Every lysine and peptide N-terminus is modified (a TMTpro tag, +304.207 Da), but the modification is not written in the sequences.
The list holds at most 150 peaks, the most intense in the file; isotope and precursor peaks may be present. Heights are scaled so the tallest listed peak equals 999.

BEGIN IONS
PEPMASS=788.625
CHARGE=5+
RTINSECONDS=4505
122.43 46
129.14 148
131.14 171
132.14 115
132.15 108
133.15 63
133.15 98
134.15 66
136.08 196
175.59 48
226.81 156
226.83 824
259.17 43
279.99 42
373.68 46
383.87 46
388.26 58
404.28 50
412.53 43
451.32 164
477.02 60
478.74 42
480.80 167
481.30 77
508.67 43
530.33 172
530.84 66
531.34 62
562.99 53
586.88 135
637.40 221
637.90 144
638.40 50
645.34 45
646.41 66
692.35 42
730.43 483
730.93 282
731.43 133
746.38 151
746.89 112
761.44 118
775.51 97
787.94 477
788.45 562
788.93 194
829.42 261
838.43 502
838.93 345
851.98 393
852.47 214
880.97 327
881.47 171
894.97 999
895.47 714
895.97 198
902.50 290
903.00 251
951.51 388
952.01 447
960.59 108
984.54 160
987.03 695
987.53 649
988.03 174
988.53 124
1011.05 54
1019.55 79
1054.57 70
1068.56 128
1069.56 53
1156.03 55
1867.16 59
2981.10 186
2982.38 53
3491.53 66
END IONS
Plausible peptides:
  VLEN[+0.9840]AEGDRTTPSIIAYTQDGETLVGQPAKR (confidence 98%)
Theoretical neutral mass: 3938.0882 Da
Intensity explained: 78%
Cleavages seen: 18 of 30
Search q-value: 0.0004
Marked peaks: y3^3 (226.83), y4 (775.51), y4^2 (388.26), y6 (960.59), y6^2 (480.80), y7^2 (530.33), y8^2 (586.88), y9^2 (637.40), y11^2 (730.43), y13^2 (851.98), y14^2 (902.50), y16^2 (1019.55), b1 (404.28), b3 (646.41), b4 (761.44), b9^2 (645.34), b11^2 (746.38), b13^2 (838.43), b14^2 (894.97), b15^2 (951.51), b16^2 (987.03), b17^2 (1068.56), y16-NH3^2 (1011.05), b13-H2O^2 (829.42), imm. Y (136.08), reporter (129.14), reporter (131.14), reporter (132.14), reporter (132.15), reporter (133.15), reporter (133.15), reporter (134.15), y6^2 iso1 (481.30), y7^2 iso1 (530.84), y7^2 iso2 (531.34), y9^2 iso1 (637.90), y9^2 iso2 (638.40), y11^2 iso1 (730.93), y11^2 iso2 (731.43), b11^2 iso1 (746.89), b13^2 iso1 (838.93), y13^2 iso1 (852.47), b14^2 iso1 (895.47), b14^2 iso2 (895.97), y14^2 iso1 (903.00), b15^2 iso1 (952.01), b16^2 iso1 (987.53), b16^2 iso2 (988.03), b16^2 iso3 (988.53)

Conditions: The sample was digested using trypsin. Instrument of acquisition: Orbitrap Fusion Lumos.